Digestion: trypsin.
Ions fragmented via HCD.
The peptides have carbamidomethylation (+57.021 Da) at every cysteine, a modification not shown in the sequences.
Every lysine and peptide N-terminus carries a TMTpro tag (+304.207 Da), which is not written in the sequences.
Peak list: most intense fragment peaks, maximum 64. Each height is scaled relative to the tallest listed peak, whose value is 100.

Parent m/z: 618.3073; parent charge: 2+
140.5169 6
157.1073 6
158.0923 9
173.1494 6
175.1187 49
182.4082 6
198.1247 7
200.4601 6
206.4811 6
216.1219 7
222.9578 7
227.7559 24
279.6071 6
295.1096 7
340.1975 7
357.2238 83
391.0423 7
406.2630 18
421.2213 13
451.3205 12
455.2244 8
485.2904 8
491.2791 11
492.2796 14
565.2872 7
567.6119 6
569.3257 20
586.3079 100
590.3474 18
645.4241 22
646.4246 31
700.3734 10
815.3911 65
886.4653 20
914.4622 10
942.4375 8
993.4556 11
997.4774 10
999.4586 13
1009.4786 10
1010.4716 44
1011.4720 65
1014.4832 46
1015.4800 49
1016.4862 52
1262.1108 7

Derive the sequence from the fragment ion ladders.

Precursor record: m/z 618.3073 | charge 2+ | neutral mass 1234.600 Da.

The b ladder begins at 1.007 (a proton) and is read from the N-terminus:
b1 406.2630: +405.2557 = T with the terminal +304.21
b2 569.3257: +163.0627 = Y
b3 700.3734: +131.0477 = M
b4 815.3911: +115.0177 = D
b5 914.4622: +99.0711 = V
From the last b ion to the whole peptide (MH+, less water): 303.13 = possibly M(+15.99) + R

What the steps support is TYMDV{303.13}; they leave the rest open.

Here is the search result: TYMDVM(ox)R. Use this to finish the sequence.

303.13 Da is M(ox)R, whose residues add up to 303.137.
The peptide's calculated mass is 1234.601 Da.

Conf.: secure, 99%
Peak assignments:
157.1073  y1-H2O
158.0923  y1-NH3
175.1187  y1
357.2238  y3-CH4SO
406.2630  b1
421.2213  y3
569.3257  b2
586.3079  precursor-CH4SO²⁺
700.3734  b3
815.3911  b4
886.4653  a5
914.4622  b5